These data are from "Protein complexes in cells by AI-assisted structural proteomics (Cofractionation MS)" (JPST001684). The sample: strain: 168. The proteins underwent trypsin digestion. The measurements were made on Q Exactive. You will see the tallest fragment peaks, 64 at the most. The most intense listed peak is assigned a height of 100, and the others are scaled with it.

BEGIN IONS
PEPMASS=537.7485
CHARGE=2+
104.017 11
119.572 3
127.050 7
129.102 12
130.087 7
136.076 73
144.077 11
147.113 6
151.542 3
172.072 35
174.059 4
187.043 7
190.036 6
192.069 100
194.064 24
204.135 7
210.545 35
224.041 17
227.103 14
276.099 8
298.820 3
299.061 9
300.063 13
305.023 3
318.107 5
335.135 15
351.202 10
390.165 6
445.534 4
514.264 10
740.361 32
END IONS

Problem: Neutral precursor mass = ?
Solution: M = (m/z − 1.00728) × 2 = 1073.482 Da.

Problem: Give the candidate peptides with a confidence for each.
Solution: NGYPEYFGK
ID confidence: 0.99

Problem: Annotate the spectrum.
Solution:
m/z 129.102: y1-H2O
m/z 130.087: y1-NH3
m/z 136.076: Y immonium
m/z 144.077: a2
m/z 147.113: y1
m/z 172.072: b2
m/z 204.135: y2
m/z 227.103: int(PE)
m/z 318.107: b3-NH3
m/z 335.135: b3
m/z 351.202: y3
m/z 390.165: int(YPE)
m/z 514.264: y4
m/z 740.361: y6

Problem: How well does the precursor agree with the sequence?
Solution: The m/z calculates to 537.7482, so the error is +0.6 ppm.

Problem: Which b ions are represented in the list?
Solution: b2 and b3.

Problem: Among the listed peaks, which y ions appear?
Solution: y1, y2, y3, y4 and y6.

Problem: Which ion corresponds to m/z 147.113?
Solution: m/z 147.113 = y1; the last residue (K), charge 1+.